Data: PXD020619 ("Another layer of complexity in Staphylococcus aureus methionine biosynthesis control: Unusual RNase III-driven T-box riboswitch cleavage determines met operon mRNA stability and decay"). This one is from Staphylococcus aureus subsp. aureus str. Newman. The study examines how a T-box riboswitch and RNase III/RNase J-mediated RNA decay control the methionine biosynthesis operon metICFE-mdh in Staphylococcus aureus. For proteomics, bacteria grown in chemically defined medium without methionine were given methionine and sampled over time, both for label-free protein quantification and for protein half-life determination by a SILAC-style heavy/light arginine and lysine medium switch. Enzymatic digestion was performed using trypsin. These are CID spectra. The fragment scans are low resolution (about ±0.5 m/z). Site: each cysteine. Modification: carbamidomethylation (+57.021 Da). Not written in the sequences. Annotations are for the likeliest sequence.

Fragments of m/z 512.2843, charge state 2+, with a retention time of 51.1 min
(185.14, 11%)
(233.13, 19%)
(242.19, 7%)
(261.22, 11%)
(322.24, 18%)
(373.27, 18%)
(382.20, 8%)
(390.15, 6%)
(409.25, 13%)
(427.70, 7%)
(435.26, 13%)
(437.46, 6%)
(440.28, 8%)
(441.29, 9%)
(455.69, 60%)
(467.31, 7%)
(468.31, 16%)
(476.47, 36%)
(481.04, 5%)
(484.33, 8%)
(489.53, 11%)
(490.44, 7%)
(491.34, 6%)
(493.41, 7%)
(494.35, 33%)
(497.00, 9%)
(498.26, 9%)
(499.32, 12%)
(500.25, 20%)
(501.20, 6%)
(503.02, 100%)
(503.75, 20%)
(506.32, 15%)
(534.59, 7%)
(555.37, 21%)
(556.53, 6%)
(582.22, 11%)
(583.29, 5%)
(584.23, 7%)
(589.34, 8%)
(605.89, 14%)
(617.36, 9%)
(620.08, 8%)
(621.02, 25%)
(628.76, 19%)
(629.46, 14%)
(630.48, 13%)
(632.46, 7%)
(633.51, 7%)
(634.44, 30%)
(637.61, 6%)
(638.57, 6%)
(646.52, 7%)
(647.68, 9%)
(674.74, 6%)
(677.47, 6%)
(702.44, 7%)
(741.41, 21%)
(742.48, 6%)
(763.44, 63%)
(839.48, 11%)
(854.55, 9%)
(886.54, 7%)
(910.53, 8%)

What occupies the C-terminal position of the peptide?
That is arginine (R).

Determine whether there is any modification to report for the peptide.
Yes, record a heavy SILAC label on R8.

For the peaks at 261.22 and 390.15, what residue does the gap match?
For a gap of 128.93, the match is glutamate (E), with residue mass 129.04.

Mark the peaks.
y1+ (185.14), a2+ (233.13), b2+ (261.22), y2+ (322.24), y6++ (382.20), b3+ (390.15), y3+ (435.26), y7++ (455.69), b4-H2O+ (500.25), prec-H2O++ (503.02), y4+ (506.32), b5+ (589.34), y5-NH3+ (617.36), y5+ (634.44), b6+ (702.44), y6+ (763.44), b7+ (839.48), y7+ (910.53)

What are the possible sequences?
{"IFEQALHR(+10)": "confident, 99%"}

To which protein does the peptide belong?
Uncharacterized protein (NWMN_0503, A0A0H3KEL6), residues 147 to 154.